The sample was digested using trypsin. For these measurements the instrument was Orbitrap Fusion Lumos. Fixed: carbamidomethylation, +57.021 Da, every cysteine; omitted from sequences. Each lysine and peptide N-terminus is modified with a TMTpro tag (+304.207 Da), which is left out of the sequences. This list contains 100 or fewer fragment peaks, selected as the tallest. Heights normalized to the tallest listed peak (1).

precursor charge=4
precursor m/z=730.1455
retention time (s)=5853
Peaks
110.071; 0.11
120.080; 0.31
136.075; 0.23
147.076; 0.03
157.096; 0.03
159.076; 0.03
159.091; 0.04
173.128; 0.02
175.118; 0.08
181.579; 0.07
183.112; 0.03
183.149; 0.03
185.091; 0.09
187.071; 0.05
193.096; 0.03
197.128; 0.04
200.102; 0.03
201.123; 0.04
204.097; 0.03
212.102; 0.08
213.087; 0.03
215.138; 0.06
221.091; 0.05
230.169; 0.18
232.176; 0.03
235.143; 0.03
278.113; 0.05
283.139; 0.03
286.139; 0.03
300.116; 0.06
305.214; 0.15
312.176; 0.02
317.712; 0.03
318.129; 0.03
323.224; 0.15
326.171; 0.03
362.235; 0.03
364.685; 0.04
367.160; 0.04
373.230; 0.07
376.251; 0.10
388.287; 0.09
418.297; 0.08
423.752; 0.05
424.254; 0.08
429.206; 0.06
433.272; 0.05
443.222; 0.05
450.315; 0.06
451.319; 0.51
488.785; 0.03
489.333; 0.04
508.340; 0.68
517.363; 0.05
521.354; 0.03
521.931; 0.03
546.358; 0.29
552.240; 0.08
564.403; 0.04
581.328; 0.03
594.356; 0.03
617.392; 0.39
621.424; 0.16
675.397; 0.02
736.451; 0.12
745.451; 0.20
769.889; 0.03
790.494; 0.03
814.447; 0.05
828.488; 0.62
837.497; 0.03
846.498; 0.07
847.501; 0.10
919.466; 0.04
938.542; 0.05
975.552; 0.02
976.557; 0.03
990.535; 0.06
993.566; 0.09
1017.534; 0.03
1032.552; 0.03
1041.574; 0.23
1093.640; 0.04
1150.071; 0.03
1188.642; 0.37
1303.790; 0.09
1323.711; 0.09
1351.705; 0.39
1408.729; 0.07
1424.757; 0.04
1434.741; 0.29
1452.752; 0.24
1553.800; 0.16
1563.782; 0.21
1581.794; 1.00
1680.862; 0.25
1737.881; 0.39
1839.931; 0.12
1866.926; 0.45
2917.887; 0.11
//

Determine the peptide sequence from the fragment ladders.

A neutral mass of 2916.553 Da follows from the precursor at m/z 730.1455 with charge 4+.

y-ion ladder, read starting at the C-terminus, from H2O plus a proton (19.018):
y1 451.319: +432.301 = K(+304.21)
y2 508.340: +57.021 = G
y3 621.424: +113.084 = L/I
y4 736.451: +115.027 = D
y5 837.497: +101.046 = T
y6 938.542: +101.045 = T
MH+ exceeds the last y ion by 1979.02, corresponding to an unassigned stretch

The b ladder begins at 1.007 (a proton) and is read from the N-terminus:
b 814.447: +813.440 = an unassigned stretch
b 1041.574: +227.127 = a gap that could be A + R, or L/I + N, or Q + V
b 1188.642: +147.068 = F
b 1351.705: +163.063 = Y
b 1452.752: +101.047 = T
b 1581.794: +129.042 = E
b 1680.862: +99.068 = V
b 1737.881: +57.019 = G
b 1866.926: +129.045 = E

Across the two ladders, b 1866.926 to the complement of y 938.542: 113.10 = L/I

From these steps alone: [813.440][227.127]FYTEVGELTTDLGK. Any L could be I.

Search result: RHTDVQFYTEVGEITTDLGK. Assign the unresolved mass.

[TMTpro]-RHTD weighs 813.442, for the gap of 813.440.
VQ weighs 227.127, for the gap of 227.127.
Peptide mass: 2916.548 Da (calculated).

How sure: firm, 99%
Ions assigned: 110.071 = immonium H, 120.080 = immonium F, 136.075 = immonium Y, 157.096 = VG internal, 159.076 = GE-CO internal, 187.071 = GE internal, 197.128 = IT-H2O internal, 215.138 = IT internal, 286.139 = EVG internal, 300.116 = TTD-H2O internal, 305.214 = cleaved tag, 318.129 = TTD internal, 451.319 = y1, 508.340 = y2, 621.424 = y3, 736.451 = y4, 814.447 = b4, 837.497 = y5, 938.542 = y6, 1041.574 = b6, 1188.642 = b7, 1323.711 = a8, 1351.705 = b8, 1424.757 = a9, 1434.741 = b9-H2O, 1452.752 = b9, 1553.800 = a10, 1563.782 = b10-H2O, 1581.794 = b10, 1680.862 = b11, 1737.881 = b12, 1866.926 = b13